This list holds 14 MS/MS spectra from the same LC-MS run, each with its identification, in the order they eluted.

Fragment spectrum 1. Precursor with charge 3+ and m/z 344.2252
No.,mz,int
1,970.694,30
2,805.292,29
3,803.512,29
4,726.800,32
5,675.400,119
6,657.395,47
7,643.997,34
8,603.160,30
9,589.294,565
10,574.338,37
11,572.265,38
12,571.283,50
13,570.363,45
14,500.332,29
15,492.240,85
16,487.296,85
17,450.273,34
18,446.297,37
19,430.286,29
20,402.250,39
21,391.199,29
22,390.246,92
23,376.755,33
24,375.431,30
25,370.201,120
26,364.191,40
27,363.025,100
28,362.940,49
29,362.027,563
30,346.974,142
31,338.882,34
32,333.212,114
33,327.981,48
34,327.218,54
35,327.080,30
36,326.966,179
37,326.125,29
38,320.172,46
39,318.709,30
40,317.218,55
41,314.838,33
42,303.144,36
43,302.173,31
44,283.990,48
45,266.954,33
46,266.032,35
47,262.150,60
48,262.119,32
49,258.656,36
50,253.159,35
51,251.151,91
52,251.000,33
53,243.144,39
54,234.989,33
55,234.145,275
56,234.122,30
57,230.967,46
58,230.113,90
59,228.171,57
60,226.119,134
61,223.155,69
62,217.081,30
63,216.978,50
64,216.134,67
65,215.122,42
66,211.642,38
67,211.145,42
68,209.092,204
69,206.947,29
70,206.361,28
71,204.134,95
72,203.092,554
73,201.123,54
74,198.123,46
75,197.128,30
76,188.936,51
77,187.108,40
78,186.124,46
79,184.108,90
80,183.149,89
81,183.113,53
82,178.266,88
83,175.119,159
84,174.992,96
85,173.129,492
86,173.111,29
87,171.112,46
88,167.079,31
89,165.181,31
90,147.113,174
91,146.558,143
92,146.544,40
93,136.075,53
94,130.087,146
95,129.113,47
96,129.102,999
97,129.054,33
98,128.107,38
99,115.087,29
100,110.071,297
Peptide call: KVKTQLVSK
Match probability: 0.90
Share of listed intensity explained: 23%; Protein: MORC family CW-type zinc finger protein 3 (MORC3, Q14149)
Annotated peaks:
mz,ion
147.113,y1+
234.145,y2+
333.212,y3+
446.297,y4+
675.400,y6+
803.512,y7+
402.250,y7++
228.171,b2+
129.102,y1-H2O+
130.087,y1-NH3+
216.134,y2-H2O+
657.395,y6-H2O+
211.145,b2-NH3+

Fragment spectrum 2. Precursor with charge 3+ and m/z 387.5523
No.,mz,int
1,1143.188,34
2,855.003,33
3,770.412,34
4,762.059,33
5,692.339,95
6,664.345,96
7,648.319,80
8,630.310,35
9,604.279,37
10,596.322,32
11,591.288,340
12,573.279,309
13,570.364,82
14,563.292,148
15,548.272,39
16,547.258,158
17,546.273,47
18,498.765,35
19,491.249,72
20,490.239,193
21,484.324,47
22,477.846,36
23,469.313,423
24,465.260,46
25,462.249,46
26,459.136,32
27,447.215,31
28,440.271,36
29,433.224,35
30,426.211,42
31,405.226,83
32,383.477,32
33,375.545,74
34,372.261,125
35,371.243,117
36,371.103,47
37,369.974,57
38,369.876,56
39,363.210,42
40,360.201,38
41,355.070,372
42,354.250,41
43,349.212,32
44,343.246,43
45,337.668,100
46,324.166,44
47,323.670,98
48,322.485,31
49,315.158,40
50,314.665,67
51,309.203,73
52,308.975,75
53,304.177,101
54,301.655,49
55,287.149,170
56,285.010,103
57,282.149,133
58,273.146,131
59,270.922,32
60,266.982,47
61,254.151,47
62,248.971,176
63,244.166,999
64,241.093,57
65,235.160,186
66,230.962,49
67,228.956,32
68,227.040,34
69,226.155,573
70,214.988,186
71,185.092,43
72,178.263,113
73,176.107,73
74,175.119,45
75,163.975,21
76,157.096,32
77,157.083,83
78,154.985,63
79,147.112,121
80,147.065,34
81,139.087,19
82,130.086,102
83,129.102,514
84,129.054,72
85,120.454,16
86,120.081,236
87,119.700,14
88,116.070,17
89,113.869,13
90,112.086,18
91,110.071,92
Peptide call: FREGTTPKPK
Match probability: 0.99
Share of listed intensity explained: 56%; Protein: Large ribosomal subunit protein eL37 (RPL37, P61927)
Annotated peaks:
mz,ion
147.112,y1+
244.166,y2+
372.261,y3+
469.313,y4+
235.160,y4++
570.364,y5+
304.177,b2+
433.224,b3+
490.239,b4+
591.288,b5+
692.339,b6+
129.102,y1-H2O+
130.086,y1-NH3+
226.155,y2-H2O+
354.250,y3-H2O+
287.149,b2-NH3+
573.279,b5-H2O+
337.668,b6-H2O++
498.765,b9-H2O++
405.226,a3+
462.249,a4+
563.292,a5+
664.345,a6+
112.086,imm(R-NH3)
120.081,imm(F)

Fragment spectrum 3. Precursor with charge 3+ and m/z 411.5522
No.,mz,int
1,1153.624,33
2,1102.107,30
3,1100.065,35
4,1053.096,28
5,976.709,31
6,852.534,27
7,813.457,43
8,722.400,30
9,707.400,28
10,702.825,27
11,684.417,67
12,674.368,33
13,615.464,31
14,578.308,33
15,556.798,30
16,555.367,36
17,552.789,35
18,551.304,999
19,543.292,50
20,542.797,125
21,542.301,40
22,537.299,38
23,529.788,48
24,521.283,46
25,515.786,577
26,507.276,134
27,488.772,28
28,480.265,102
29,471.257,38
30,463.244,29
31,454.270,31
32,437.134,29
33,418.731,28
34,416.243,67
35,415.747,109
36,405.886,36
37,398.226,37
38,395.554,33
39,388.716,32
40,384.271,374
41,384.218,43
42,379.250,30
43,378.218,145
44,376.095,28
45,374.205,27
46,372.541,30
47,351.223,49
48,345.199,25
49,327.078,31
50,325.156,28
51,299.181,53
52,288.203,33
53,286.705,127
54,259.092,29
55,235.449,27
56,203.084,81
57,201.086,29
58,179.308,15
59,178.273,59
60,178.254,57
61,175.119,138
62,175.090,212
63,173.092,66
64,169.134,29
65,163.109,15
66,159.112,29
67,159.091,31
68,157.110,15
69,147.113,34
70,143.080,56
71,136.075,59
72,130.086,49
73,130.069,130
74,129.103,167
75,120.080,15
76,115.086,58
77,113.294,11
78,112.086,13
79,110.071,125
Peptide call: MAAEEEKRLR
Match probability: 0.99
Share of listed intensity explained: 56%; Protein: Adenylosuccinate lyase (ADSL, P30566)
Annotated peaks:
mz,ion
175.119,y1+
288.203,y2+
286.705,y4++
351.223,y5++
415.747,y6++
480.265,y7++
515.786,y8++
551.304,y9++
203.084,b2+
157.110,y1-H2O+
555.367,y4-NH3+
684.417,y5-NH3+
813.457,y6-NH3+
471.257,y7-H2O++
507.276,y8-NH3++
542.301,y9-H2O++
542.797,y9-NH3++
175.090,a2+
115.086,int(AA-CO)
143.080,int(AA)
173.092,int(AE-CO)
201.086,int(AE)
259.092,int(EE)
543.292,int(EEKR)
112.086,imm(R-NH3)

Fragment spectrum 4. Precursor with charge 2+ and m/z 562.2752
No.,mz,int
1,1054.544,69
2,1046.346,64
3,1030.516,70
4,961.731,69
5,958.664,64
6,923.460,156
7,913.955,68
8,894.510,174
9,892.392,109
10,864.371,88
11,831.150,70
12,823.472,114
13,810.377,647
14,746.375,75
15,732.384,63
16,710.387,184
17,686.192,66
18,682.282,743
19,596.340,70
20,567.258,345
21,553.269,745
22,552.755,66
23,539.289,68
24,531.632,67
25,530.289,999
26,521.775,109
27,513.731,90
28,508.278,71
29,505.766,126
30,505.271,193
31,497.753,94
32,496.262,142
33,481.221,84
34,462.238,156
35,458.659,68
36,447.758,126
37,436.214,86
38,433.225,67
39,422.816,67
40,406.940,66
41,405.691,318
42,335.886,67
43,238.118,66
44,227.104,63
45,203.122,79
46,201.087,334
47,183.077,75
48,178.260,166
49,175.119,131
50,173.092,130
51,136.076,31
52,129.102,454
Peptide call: EAIKDMSSSR
Match probability: 0.99
Share of listed intensity explained: 45%; Protein: Dual specificity protein kinase TTK (TTK, P33981)
Annotated peaks:
mz,ion
175.119,y1+
436.214,y4+
567.258,y5+
682.282,y6+
810.377,y7+
405.691,y7++
923.460,y8+
462.238,y8++
497.753,y9++
201.087,b2+
183.077,b2-H2O+
173.092,a2+
553.269,precursor-H2O++

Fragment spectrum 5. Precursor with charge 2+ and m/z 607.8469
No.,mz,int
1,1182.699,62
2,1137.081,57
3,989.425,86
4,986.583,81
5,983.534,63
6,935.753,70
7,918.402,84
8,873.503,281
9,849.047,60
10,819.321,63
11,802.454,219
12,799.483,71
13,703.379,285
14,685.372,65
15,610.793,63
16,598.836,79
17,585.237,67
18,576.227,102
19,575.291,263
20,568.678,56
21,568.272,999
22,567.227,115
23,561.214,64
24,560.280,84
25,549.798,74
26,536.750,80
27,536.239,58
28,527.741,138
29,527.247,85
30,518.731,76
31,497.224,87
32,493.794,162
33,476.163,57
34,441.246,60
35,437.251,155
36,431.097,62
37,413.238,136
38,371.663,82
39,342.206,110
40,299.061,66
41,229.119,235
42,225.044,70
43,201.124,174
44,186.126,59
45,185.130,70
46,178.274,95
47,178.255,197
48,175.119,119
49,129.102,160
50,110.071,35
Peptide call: EVIAVKSAQNR
Match probability: 0.99
Share of listed intensity explained: 38%; Protein: DDB1- and CUL4-associated factor 17 (DCAF17, Q5H9S7)
Annotated peaks:
mz,ion
175.119,y1+
575.291,y5+
703.379,y6+
802.454,y7+
873.503,y8+
437.251,y8++
986.583,y9+
493.794,y9++
229.119,b2+
342.206,b3+
413.238,b4+
685.372,y6-H2O+
201.124,a2+
598.836,precursor-H2O++

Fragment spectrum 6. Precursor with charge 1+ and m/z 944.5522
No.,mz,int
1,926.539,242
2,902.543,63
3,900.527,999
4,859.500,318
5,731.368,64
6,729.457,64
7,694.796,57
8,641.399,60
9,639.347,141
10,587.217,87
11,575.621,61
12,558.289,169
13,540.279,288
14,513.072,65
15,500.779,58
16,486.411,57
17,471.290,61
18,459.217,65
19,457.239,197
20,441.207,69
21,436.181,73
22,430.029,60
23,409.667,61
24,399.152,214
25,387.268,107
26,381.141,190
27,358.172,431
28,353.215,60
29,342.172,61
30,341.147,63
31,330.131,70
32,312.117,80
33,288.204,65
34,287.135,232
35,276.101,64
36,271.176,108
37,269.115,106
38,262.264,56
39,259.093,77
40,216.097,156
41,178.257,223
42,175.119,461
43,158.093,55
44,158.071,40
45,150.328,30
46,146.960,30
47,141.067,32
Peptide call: TNAAVTVLR
Match probability: 0.99
Share of listed intensity explained: 43%; Protein: T-complex protein 1 subunit theta (CCT8, P50990)
Annotated peaks:
mz,ion
175.119,y1+
288.204,y2+
387.268,y3+
729.457,y7+
216.097,b2+
287.135,b3+
358.172,b4+
457.239,b5+
558.289,b6+
471.290,y4-NH3+
641.399,y6-NH3+
341.147,b4-NH3+
540.279,b6-H2O+
639.347,b7-H2O+
926.539,precursor-H2O+

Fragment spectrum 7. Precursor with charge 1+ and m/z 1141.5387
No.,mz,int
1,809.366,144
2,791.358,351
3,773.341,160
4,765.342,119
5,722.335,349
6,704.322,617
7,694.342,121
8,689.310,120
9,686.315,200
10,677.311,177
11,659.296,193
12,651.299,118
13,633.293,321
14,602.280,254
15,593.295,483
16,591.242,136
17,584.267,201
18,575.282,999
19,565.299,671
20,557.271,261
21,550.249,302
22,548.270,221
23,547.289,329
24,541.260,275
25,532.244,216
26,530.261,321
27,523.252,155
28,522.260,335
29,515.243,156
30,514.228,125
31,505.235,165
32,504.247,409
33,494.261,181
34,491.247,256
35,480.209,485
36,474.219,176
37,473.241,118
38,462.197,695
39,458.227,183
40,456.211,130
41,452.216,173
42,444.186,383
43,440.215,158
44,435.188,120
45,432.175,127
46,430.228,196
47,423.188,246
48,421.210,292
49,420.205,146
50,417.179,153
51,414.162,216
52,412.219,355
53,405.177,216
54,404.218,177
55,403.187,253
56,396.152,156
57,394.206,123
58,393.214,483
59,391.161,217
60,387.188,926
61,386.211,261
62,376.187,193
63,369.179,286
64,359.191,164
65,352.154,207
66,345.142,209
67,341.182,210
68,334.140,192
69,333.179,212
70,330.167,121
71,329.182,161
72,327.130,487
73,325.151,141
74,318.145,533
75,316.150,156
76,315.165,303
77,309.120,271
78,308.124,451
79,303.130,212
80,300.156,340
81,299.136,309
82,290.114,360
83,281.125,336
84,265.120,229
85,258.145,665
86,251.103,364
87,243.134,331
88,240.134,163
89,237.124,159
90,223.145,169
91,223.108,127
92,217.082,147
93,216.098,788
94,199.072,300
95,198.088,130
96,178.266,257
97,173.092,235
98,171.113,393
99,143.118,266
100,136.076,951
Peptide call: ATYSGLESQSV
Match probability: 0.99
Share of listed intensity explained: 42%; Protein: Heterogeneous nuclear ribonucleoprotein F (HNRNPF, P52597)
Annotated peaks:
mz,ion
333.179,y3+
420.205,y4+
173.092,b2+
423.188,b4+
480.209,b5+
593.295,b6+
722.335,b7+
809.366,b8+
315.165,y3-H2O+
462.197,b5-H2O+
575.282,b6-H2O+
704.322,b7-H2O+
791.358,b8-H2O+
452.216,a5+
565.299,a6+
694.342,a7+
240.134,int(SGL-H2O)
258.145,int(SGL)
290.114,int(YSG-H2O)
300.156,int(GLE)
303.130,int(SQS)
308.124,int(YSG)
327.130,int(ESQ-H2O)
330.167,int(LES)
345.142,int(ESQ)
387.188,int(SGLE)
421.210,int(YSGL)
432.175,int(ESQS)
458.227,int(LESQ)
136.076,imm(Y)

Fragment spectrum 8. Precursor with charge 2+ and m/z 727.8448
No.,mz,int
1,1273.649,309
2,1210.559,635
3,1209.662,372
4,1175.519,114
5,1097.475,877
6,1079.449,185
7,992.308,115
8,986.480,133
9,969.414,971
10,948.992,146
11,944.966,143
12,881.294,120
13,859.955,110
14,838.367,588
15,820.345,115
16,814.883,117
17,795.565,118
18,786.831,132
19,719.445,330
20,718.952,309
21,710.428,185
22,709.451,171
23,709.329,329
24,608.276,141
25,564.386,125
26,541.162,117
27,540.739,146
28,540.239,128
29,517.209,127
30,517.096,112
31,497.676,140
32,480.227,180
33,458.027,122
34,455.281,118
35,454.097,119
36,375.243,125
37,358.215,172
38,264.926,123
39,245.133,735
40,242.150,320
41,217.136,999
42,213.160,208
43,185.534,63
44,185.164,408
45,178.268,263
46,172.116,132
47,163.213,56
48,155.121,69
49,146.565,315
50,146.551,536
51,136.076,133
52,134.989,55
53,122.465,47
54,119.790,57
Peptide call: MIIQMETQSSMR
Match probability: 0.99
Share of listed intensity explained: 49%; Protein: Importin-5 (IPO5, O00410)
Annotated peaks:
mz,ion
480.227,y4+
608.276,y5+
709.329,y6+
838.367,y7+
969.414,y8+
1097.475,y9+
1210.559,y10+
245.133,b2+
358.215,b3+
1079.449,y9-H2O+
540.239,y9-H2O++
217.136,a2+
242.150,int(IQ)
540.739,y9-H2O++ isotope

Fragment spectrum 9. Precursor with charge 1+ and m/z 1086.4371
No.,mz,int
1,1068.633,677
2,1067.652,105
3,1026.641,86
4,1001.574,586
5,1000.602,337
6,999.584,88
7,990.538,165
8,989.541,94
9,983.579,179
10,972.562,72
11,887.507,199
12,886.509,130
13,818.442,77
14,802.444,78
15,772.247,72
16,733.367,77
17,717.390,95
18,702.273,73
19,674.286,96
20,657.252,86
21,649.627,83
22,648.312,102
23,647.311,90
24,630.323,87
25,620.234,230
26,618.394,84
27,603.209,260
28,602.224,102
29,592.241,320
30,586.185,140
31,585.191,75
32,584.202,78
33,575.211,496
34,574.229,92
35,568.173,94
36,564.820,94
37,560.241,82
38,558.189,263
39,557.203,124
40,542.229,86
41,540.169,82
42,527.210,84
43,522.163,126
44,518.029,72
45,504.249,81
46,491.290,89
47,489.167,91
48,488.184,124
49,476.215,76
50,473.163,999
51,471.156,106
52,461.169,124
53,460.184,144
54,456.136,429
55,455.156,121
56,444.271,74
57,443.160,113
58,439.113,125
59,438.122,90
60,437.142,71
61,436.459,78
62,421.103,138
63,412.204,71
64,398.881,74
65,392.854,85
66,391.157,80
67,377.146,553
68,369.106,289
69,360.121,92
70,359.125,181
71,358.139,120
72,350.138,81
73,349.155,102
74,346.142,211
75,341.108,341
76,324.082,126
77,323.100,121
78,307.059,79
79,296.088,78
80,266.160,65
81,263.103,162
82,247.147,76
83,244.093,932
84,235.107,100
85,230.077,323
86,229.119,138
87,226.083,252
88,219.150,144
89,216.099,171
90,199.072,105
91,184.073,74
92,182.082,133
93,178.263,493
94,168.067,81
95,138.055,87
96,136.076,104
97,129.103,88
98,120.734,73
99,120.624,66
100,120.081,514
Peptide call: NENDFVEGY
Match probability: 0.98
Share of listed intensity explained: 31%; Protein: Chondroitin sulfate N-acetylgalactosaminyltransferase 2 (CSGALNACT2, Q8N6G5)
Annotated peaks:
mz,ion
182.082,y1+
244.093,b2+
358.139,b3+
473.163,b4+
620.234,b5+
350.138,y3-H2O+
455.156,b4-H2O+
456.136,b4-NH3+
602.224,b5-H2O+
603.209,b5-NH3+
702.273,b6-NH3+
216.099,a2+
592.241,a5+
377.146,int(NDF)
476.215,int(NDFV)
120.081,imm(F)
136.076,imm(Y)

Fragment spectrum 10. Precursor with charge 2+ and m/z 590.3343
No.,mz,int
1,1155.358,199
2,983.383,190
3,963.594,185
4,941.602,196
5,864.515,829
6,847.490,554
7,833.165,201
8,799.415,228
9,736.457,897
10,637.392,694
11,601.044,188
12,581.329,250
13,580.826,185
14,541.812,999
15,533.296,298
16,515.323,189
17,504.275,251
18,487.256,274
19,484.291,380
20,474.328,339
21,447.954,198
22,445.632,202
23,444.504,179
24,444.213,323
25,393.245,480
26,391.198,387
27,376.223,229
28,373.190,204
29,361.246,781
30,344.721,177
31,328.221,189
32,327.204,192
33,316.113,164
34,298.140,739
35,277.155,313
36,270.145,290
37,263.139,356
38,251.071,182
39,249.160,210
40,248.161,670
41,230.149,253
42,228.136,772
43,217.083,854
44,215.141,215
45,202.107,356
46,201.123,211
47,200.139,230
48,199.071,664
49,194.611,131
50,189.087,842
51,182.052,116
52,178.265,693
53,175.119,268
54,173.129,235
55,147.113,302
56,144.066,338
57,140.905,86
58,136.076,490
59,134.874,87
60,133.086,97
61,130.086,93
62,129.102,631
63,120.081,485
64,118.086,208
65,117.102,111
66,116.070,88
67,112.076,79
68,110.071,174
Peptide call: DTVQVYIITK
Match probability: 0.99
Share of listed intensity explained: 60%; Protein: GATOR1 complex protein NPRL2 (NPRL2, Q8WTW4)
Annotated peaks:
mz,ion
147.113,y1+
248.161,y2+
361.246,y3+
474.328,y4+
637.392,y5+
736.457,y6+
864.515,y7+
963.594,y8+
217.083,b2+
444.213,b4+
129.102,y1-H2O+
130.086,y1-NH3+
230.149,y2-H2O+
847.490,y7-NH3+
199.071,b2-H2O+
298.140,b3-H2O+
189.087,a2+
581.329,precursor-H2O++
173.129,int(TV-CO)
200.139,int(VQ-CO)
201.123,int(TV)
215.141,int(IT)
228.136,int(VQ)
249.160,int(YI-CO)
263.139,int(VY)
277.155,int(YI)
327.204,int(VQV)
328.221,int(IIT)
376.223,int(VYI)
391.198,int(QVY)
136.076,imm(Y)

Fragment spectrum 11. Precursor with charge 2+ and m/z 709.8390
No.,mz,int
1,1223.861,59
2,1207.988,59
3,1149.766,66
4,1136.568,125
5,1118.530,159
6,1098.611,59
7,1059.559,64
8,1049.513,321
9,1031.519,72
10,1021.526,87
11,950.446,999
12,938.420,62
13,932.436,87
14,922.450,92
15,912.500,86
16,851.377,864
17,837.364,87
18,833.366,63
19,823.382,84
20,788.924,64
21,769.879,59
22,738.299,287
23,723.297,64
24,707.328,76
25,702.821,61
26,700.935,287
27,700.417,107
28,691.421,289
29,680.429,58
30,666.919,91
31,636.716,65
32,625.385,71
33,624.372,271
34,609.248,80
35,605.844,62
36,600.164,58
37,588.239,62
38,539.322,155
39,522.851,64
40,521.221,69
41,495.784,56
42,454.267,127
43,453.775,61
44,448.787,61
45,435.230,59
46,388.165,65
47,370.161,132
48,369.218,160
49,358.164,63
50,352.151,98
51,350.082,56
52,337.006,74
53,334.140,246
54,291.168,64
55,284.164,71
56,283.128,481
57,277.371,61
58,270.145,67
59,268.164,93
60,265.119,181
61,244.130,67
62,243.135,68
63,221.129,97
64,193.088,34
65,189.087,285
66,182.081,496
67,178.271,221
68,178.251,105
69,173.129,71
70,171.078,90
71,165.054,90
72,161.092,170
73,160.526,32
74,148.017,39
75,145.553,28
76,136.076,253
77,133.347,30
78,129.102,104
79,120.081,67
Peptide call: KDSYDEIVVSTY
Match probability: 0.99
Share of listed intensity explained: 54%; Protein: BBSome complex member BBS7 (BBS7, Q8IWZ6)
Annotated peaks:
mz,ion
182.081,y1+
283.128,y2+
370.161,y3+
244.130,b2+
609.248,b5+
738.299,b6+
851.377,b7+
950.446,b8+
1049.513,b9+
265.119,y2-H2O+
352.151,y3-H2O+
833.366,b7-H2O+
932.436,b8-H2O+
1031.519,b9-H2O+
1118.530,b10-H2O+
823.382,a7+
922.450,a8+
1021.526,a9+
161.092,int(ST-CO)
171.078,int(ST-H2O)
189.087,int(ST)
243.135,int(EI)
358.164,int(DEI)
521.221,int(YDEI)
136.076,imm(Y)

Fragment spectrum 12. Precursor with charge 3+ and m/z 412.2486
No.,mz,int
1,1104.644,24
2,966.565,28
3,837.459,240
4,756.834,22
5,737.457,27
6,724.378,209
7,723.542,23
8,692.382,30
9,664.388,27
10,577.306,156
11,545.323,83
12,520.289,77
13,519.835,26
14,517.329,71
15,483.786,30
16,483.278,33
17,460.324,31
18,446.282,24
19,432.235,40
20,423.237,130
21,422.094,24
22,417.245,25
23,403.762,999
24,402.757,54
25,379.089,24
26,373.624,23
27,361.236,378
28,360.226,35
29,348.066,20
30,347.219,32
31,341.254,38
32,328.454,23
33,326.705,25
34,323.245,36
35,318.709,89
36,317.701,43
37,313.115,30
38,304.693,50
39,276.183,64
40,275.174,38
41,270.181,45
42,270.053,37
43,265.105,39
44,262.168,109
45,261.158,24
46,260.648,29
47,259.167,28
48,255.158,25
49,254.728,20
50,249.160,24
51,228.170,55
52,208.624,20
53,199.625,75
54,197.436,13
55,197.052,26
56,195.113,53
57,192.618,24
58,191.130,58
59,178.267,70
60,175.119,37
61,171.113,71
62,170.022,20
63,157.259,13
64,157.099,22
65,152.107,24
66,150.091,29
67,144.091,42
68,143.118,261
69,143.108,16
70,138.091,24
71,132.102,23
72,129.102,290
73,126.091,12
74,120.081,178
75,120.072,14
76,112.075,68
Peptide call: AVVKLFGPFTR
Match probability: 0.99
Share of listed intensity explained: 30%; Protein: Cytochrome b-245 light chain (CYBA, P13498)
Annotated peaks:
mz,ion
175.119,y1+
423.237,y3+
520.289,y4+
260.648,y4++
577.306,y5+
724.378,y6+
837.459,y7+
483.278,y8++
171.113,b2+
270.181,b3+
191.130,b4-NH3++
143.118,a2+
341.254,int(VKL)
120.081,imm(F)

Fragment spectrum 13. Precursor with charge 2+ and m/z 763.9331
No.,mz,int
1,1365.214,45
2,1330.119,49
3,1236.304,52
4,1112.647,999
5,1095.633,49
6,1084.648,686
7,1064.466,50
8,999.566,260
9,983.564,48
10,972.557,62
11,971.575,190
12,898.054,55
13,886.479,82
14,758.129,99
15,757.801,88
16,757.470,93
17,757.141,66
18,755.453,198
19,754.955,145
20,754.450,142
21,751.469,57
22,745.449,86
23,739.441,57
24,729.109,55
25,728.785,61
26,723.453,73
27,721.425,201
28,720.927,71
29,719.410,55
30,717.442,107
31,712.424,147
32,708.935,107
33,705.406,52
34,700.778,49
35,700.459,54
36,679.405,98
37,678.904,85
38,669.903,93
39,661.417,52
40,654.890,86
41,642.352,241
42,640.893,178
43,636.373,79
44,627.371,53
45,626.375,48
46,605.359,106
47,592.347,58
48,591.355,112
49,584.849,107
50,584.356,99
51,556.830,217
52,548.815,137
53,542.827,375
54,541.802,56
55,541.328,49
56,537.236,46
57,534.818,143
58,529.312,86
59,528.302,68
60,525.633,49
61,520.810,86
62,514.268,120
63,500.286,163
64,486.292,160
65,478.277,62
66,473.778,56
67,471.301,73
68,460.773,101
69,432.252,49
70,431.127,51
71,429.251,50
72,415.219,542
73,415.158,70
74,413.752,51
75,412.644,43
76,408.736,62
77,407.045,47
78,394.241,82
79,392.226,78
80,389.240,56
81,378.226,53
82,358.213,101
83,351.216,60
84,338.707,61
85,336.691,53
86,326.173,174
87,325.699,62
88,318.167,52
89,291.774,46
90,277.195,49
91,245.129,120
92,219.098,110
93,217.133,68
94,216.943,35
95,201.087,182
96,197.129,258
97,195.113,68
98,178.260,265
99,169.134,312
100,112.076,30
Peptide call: RDLEKPFLLPVEA
Match probability: 0.99
Share of listed intensity explained: 39%; Protein: Elongation factor Tu, mitochondrial (TUFM, P49411)
Annotated peaks:
mz,ion
219.098,y2+
318.167,y3+
415.219,y4+
528.302,y5+
514.268,b4+
642.352,b5+
886.479,b7+
999.566,b8+
500.286,b8++
1112.647,b9+
556.830,b9++
605.359,b10++
654.890,b11++
719.410,b12++
201.087,y2-H2O+
1095.633,b9-NH3+
971.575,a8+
1084.648,a9+
326.173,int(PVE)
358.213,int(PFL)
471.301,int(PFLL)

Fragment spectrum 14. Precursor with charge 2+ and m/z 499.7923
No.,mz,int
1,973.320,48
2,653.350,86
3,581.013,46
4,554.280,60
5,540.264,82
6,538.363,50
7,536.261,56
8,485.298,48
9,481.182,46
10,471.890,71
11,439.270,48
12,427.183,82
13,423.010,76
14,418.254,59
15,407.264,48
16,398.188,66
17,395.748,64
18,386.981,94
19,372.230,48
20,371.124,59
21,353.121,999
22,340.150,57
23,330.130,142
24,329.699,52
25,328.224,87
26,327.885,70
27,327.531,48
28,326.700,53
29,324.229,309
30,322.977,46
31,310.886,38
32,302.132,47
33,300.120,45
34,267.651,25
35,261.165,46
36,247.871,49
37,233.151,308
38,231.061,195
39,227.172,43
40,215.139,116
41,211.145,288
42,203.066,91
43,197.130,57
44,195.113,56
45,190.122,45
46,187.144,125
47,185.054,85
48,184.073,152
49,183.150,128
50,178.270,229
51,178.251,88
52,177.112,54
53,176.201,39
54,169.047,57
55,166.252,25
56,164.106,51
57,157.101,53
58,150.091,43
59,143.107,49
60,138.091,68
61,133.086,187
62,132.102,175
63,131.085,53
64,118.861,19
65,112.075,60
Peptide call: DDVPLILTL
Match probability: 0.99
Share of listed intensity explained: 28%; Protein: Two pore channel protein 1 (TPCN1, Q9ULQ1)
Annotated peaks:
mz,ion
132.102,y1+
233.151,y2+
231.061,b2+
330.130,b3+
427.183,b4+
540.264,b5+
653.350,b6+
215.139,y2-H2O+
328.224,y3-H2O+
203.066,a2+
302.132,a3+
324.229,int(PLI)
538.363,int(PLILT)

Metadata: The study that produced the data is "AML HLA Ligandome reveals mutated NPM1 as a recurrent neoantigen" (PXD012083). This sample is of Homo sapiens origin. The study profiles HLA class I and class II (HLA-DR) ligandomes of primary acute myeloid leukemia tumor samples and two AML cell lines to look for endogenous neoantigens from recurrent shared mutations such as NPM1. Thirteen patient PBMC samples were each measured three times with complementary acquisition methods on an Orbitrap Elite, and the cell lines were measured on a Fusion Lumos. Recorded for this sample: clinical group: acute myeloid leukemia; extract: HLA-bound peptides (immunoprecipitation). These are peptides measured without any protease digest. Fragmentation technique: HCD.